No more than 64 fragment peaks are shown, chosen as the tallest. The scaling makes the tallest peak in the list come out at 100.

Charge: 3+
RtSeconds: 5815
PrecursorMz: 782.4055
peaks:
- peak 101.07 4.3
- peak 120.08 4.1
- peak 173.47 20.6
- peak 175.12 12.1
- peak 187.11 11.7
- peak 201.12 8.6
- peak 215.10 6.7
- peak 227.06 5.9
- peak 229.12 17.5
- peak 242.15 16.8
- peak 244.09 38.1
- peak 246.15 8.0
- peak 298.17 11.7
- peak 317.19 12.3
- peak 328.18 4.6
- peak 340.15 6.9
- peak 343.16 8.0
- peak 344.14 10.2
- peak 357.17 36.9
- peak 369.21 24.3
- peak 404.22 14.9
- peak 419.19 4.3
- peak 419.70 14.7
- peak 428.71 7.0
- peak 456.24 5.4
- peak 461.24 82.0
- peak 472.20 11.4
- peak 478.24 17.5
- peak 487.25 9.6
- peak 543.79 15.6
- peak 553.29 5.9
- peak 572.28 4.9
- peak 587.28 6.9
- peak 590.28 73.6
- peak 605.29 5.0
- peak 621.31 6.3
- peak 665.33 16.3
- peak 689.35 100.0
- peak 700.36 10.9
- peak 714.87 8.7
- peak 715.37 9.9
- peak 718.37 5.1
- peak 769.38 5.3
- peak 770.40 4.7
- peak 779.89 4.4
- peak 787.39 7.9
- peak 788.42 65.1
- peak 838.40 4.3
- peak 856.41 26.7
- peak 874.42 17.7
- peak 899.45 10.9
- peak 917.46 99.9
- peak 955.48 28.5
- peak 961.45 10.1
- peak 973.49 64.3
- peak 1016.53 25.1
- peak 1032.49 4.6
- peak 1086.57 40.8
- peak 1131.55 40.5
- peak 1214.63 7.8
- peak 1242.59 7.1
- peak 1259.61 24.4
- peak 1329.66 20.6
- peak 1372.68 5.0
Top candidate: TPVAPSFSSVIQDVEVVEGSAAR
Confidence: 95%
Mods: none
Elemental formula: C102H165N27O36
Calculated monoisotopic mass: 2344.1911 Da
Cleavages seen: 19 of 22
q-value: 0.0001
Measured neutral mass: 2344.195 Da
Peak labels: 689.35 -> y7, 917.46 -> y9, 461.24 -> y5, 590.28 -> y6, 788.42 -> y8, 973.49 -> b10, 1086.57 -> b11, 1131.55 -> y11, 244.09 -> internal QD, 357.17 -> internal IQD, 955.48 -> b10-H2O, 856.41 -> b9-H2O, 1016.53 -> y10, 1259.61 -> y12, 369.21 -> b4, 1329.66 -> b13, 874.42 -> b9, 229.12 -> internal VE, 242.15 -> internal IQ, 404.22 -> y4, 317.19 -> y3, 175.12 -> y1, 298.17 -> b3, 187.11 -> internal SV, 472.20 -> internal QDVE, 899.45 -> y9-H2O, 700.36 -> b7, 344.14 -> internal DVE, 201.12 -> internal VE-CO, 246.15 -> y2, 343.16 -> internal QDV, 787.39 -> b8, 1214.63 -> b12, 1242.59 -> y12-NH3, 215.10 -> internal DV, 621.31 -> y12-H2O²⁺, 553.29 -> b6, 456.24 -> internal VIQD, 769.38 -> b8-H2O, 1372.68 -> y13, 605.29 -> internal PSFSSV, 572.28 -> y6-H2O, 328.18 -> internal VEV, 419.19 -> internal PSFS, 101.07 -> immonium Q, 120.08 -> immonium F

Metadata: Species: Labeo rohita. Sample conditions: material: intestine tissue; treatment: vehicle (PBS injection); time: 48 hours post infection. Proteolytic enzyme: trypsin. MS2 spectra: HCD, acquired on Orbitrap Fusion.